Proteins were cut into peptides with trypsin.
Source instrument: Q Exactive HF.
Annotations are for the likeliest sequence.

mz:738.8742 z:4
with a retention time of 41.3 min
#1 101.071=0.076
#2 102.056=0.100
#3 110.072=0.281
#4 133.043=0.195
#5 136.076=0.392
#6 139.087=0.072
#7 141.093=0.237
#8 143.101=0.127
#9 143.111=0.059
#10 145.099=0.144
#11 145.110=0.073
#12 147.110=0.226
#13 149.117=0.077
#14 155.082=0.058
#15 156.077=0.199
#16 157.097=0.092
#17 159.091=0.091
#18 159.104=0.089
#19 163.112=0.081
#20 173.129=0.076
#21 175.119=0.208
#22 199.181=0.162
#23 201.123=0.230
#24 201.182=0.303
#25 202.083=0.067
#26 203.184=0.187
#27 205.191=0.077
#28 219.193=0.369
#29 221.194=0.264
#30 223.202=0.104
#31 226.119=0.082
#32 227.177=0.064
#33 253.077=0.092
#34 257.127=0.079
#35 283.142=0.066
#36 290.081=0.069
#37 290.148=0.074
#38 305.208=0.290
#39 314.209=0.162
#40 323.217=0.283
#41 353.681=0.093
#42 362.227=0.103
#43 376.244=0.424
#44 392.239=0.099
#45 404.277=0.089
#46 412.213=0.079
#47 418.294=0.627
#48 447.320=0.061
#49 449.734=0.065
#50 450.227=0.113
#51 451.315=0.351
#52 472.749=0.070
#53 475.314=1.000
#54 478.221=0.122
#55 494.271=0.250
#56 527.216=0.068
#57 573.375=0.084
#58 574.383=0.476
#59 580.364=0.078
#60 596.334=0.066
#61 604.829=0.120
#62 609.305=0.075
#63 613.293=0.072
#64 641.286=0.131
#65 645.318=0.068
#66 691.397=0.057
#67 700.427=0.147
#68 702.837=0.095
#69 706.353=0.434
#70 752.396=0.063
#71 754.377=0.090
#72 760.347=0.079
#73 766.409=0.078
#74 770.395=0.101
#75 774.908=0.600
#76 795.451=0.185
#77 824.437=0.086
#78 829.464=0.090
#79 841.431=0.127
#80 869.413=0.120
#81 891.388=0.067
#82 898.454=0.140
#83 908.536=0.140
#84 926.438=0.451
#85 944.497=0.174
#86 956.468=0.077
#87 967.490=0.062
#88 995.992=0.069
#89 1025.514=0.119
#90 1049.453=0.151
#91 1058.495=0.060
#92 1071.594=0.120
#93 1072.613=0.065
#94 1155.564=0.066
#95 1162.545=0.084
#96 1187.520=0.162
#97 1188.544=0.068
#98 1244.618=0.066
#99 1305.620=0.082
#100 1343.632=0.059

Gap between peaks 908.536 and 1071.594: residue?
Delta = 163.058; match: tyrosine (Y) (residue mass 163.063).

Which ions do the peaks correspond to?
101.071 Imm-Q; 102.056 Imm-E; 110.072 Imm-H; 133.043 Imm-C(cam); 136.076 Imm-Y; 159.091 Imm-W; 283.142 internal GPQ; 418.294 b1; 447.320 a2; 451.315 y1; 475.314 b2; 478.221 internal PGWH; 580.364 y2; 604.829 y7^2; 691.397 y3-NH3; 700.427 b4; 766.409 y10-NH3^2; 774.908 y10^2; 795.451 y4; 824.437 y11^2; 829.464 b5; 908.536 y5; 944.497 b6; 995.992 y14-H2O^2; 1071.594 y6; 1305.620 b9

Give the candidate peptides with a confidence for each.
[iTRAQ8plex]-LGPQEDC[Carbamidomethyl]SNVPGWHYLSQEK[iTRAQ8plex] - very strong, 99%

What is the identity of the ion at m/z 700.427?
m/z 700.427 = b4; the first 4 residues (LGPQ), charge 1+.

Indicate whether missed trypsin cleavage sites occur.
None.

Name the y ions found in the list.
y1, y2, y4, y5, y6, y7, y10 and y11.

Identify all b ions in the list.
b1, b2, b4, b5, b6 and b9.